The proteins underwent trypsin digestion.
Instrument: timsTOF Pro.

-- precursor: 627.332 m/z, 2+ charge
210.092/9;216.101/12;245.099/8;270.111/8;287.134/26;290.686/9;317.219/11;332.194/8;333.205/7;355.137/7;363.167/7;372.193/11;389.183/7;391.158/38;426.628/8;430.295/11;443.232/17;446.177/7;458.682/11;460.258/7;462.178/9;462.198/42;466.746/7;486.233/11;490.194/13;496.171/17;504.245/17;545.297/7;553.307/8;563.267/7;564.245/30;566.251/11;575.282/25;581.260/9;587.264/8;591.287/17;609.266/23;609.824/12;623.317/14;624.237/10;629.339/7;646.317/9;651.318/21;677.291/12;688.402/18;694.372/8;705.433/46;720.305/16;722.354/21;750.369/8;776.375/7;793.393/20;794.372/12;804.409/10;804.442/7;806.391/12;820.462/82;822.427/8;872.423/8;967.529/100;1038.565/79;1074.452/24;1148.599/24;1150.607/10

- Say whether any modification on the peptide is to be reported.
  Nope.

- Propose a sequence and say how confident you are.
  #1 SQAFDQFLAVK - confident, 99%

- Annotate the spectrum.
  216.101 -> b2; 270.111 -> b3-17; 287.134 -> b3; 317.219 -> y3; 460.258 -> int QFLA; 462.198 -> int QAFD; 504.245 -> int DQFL; 677.291 -> b6; 688.402 -> y6-17; 705.433 -> y6; 820.462 -> y7; 967.529 -> y8; 1038.565 -> y9

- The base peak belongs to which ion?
  You are looking at y8 at m/z 967.529, which corresponds to the last 8 residues (FDQFLAVK), charge 1+.

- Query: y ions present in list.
  y3, y6, y7, y8 and y9.